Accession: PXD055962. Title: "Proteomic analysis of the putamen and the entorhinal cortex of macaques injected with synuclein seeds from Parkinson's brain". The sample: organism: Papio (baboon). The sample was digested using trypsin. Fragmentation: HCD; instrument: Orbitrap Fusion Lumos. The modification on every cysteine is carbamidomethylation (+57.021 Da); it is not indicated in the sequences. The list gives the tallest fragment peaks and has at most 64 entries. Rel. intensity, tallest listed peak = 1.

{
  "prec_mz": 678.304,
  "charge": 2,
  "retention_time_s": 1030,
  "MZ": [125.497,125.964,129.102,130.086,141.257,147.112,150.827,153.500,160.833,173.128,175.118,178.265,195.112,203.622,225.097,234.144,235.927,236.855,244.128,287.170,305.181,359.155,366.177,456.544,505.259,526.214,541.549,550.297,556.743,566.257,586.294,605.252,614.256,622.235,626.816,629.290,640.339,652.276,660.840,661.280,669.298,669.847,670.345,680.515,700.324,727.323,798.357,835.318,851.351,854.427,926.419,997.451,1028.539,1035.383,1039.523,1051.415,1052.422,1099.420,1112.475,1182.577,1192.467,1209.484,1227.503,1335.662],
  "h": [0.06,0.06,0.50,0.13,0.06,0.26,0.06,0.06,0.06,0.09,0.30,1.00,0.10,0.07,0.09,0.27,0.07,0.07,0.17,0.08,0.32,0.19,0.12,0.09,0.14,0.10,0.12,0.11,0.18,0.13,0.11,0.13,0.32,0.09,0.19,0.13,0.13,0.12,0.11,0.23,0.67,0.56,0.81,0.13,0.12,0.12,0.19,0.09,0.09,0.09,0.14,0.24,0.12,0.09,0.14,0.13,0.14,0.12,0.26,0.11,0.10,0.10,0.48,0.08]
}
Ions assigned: 147.112 y(1) +K, 234.144 y(2) +S, 305.181 y(3) +A, 505.259 y(5) +AE, 727.323 y(7) +AE[Cation:Na], 798.357 y(8) +A, 926.419 y(9) +Q, 997.451 y(10) +A, 1112.475 y(11) +D, 556.743 y(11)++, 1227.503 y(12) +D, 614.256 y(12)++, 244.128 b(2) +KD, 359.155 b(3) +D, 629.290 b(6) +AQA, 700.324 b(7) +A, 851.351 b(8) +E[Cation:Na], 526.214 b(10)++ +AE, 1209.484 b(12) +AS, 605.252 b(12)++, 129.102 y(1)-H2O, 130.086 y(1)-NH3, 287.170 y(3)-H2O, 1192.467 b(12)-NH3, 669.298 precursor-H2O++
Assignment: KDDAQAAEAEASK + a sodium ion in place of a proton (+21.982 Da) (site open) - 0.90
Source protein: Neuromodulin (GAP43, A0A8I5N5I7)